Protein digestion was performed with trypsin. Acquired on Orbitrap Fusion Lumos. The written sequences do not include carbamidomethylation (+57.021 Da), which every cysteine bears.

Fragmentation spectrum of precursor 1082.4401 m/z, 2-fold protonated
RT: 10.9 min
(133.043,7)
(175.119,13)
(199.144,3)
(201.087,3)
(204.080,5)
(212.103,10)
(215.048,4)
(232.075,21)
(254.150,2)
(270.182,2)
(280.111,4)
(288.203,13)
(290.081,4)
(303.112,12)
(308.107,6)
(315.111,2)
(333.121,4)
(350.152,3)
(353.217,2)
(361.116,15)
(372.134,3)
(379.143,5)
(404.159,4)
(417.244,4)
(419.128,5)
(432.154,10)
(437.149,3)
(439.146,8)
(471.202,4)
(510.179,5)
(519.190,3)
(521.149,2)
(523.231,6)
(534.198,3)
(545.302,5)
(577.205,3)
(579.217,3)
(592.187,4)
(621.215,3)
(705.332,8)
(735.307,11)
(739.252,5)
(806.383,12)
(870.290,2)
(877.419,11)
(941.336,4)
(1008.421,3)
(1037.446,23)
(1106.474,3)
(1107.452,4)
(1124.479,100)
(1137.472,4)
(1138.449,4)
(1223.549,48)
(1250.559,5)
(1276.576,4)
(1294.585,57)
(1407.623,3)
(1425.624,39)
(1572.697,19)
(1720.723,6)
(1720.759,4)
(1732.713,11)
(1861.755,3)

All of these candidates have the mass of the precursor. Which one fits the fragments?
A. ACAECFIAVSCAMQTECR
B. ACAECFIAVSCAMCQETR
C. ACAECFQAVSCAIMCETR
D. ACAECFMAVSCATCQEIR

Candidate D, ACAECFMAVSCATCQEIR.

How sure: high
What each peak is: 1124.479 y9+; 1294.585 y11+; 1223.549 y10+; 1425.624 y12+; 1037.446 y8+; 232.075 b2+; 1572.697 y13+; 361.116 internal CAE; 175.119 y1+; 288.203 y2+; 303.112 b3+; 806.383 y6+; 1732.713 y14+; 877.419 y7+; 432.154 b4+; 439.146 internal CFM; 705.332 y5+; 133.043 C(cam) immonium; 308.107 internal CF; 510.179 internal CFMA; 739.252 b6+; 545.302 y4+; 204.080 a2+; 290.081 internal EC; 417.244 y3+; 404.159 a4+; 1107.452 y9-NH3+; 1276.576 y11-H2O+; 280.111 internal CF-CO; 592.187 b5+; 333.121 internal CAT; 941.336 b8+; 201.087 internal AE; 437.149 internal ECF; 1106.474 y9-H2O+; 1407.623 y12-H2O+; 1861.755 y15+; 350.152 internal FMA; 315.111 internal CAT-H2O; 870.290 b7+; 521.149 internal CAEC